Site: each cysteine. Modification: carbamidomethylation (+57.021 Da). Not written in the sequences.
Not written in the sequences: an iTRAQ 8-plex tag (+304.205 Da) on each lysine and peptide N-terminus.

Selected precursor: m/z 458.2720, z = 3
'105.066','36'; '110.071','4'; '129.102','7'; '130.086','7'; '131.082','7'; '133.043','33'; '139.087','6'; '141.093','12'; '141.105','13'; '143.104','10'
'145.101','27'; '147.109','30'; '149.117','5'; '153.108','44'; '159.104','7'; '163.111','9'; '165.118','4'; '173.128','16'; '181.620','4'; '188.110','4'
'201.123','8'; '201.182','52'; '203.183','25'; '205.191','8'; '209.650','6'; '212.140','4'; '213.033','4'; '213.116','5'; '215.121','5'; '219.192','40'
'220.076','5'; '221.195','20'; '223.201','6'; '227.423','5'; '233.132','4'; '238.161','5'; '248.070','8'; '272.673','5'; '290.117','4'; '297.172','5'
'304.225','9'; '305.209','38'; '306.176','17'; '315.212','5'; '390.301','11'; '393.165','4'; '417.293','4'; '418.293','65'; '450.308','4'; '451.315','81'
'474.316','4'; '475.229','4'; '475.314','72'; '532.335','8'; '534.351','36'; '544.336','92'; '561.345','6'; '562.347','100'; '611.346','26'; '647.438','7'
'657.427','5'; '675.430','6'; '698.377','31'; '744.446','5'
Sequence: LGSISCK (0.99)
Modifications: only the fixed ones
Elemental formula: C45[13C]14H105N15[15N]2O17S
Monoisotopic mass: 1371.8005 Da
Error: -4.6 ppm
Explained intensity: 57%
Cleavages seen: 6 of 6
From protein: Tyrosine--tRNA ligase (YARS1, A0A452EL91)
Position in protein: 514-520
Ions assigned:
m/z 562.35: b3
m/z 544.34: b3-H2O
m/z 451.32: y1
m/z 475.31: b2
m/z 418.29: b1
m/z 305.21: tag ion
m/z 534.35: a3
m/z 133.04: C(cam) immonium
m/z 698.38: y3
m/z 611.35: y2
m/z 306.18: y2²⁺
m/z 173.13: int(SI-CO)
m/z 390.30: a1
m/z 248.07: int(SC)
m/z 201.12: int(SI)
m/z 647.44: a4
m/z 675.43: b4
m/z 744.45: b5-H2O

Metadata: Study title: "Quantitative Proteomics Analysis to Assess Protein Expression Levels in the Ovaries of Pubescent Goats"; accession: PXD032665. Sample source (organism): Capra hircus. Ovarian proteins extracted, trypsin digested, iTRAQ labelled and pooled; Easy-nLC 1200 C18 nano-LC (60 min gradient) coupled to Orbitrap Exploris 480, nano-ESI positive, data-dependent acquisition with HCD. Recorded for this sample: strain: Anhui white goat; material: ovary; itraq mix: prepubertal and pubertal ovaries. Proteolytic enzyme: trypsin.